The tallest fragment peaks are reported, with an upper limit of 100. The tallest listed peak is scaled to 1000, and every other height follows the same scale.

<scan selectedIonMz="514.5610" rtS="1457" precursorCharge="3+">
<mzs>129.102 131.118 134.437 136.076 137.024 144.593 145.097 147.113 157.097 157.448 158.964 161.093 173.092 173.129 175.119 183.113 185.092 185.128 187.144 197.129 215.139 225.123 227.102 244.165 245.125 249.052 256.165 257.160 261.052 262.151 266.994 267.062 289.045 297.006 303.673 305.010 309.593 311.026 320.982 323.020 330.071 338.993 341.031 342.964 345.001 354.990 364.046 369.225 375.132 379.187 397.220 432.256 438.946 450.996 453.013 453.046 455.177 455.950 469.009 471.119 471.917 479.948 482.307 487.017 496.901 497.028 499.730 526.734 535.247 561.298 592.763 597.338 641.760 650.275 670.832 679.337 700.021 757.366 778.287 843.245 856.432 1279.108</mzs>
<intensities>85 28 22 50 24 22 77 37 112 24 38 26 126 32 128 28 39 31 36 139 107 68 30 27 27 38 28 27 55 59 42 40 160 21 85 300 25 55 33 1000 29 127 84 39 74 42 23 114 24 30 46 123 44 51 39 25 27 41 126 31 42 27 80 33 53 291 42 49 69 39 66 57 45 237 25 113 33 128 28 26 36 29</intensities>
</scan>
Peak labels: [(175.119, "y1"), (262.151, "y2"), (432.256, "y4"), (561.298, "y5"), (499.730, "y9 2+"), (535.247, "y10 2+"), (592.763, "y11 2+"), (650.275, "y12 2+"), (245.125, "y2-NH3"), (526.734, "y10-NH3 2+"), (641.760, "y12-NH3 2+"), (225.123, "b2-H2O"), (455.177, "b4-H2O"), (778.287, "b7-H2O"), (215.139, "a2")]
First choice: ELDDATEANEGLSR and a sodium ion in place of a proton (+21.982 Da), position not fixed by the fragments
ID confidence: high
Organism: Mus musculus

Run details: Derived from Mus musculus. Experimental condition: strain: N2a; material: cell lysate; treatment: PLA2G6 antibody pull-down; medium: DMEM with 10% fetal bovine serum; extract: co-immunoprecipitation, in-gel trypsin digest. The enzyme used for digestion was trypsin. Mass spectrometer Q Exactive, fragmentation HCD.